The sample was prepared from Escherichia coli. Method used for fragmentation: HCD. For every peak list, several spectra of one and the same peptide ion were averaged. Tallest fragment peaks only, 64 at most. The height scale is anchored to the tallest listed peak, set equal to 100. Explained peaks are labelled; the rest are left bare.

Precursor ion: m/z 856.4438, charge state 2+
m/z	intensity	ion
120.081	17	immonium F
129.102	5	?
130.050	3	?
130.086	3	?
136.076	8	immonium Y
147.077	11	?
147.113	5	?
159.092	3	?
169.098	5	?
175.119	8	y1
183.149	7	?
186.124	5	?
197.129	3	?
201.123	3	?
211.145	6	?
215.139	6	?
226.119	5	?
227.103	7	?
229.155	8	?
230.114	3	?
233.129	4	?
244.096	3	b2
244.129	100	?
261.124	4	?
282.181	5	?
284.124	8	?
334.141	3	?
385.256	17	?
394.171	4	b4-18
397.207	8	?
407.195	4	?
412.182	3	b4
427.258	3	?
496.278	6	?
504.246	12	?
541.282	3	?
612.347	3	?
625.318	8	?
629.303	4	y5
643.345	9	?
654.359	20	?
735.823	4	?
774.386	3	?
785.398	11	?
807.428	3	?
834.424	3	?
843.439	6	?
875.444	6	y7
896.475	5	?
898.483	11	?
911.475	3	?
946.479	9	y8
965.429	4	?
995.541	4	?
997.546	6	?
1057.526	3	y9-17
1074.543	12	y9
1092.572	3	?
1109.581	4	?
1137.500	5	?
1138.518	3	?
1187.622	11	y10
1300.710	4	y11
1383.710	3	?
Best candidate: ENPALLQAFVYSGFR
Confidence in the match: high
Mods: none; Molecular formula: C80H118N20O22; Residues the ladder does not order: E1-N2, P3-A4, F9-V10, Y11-F14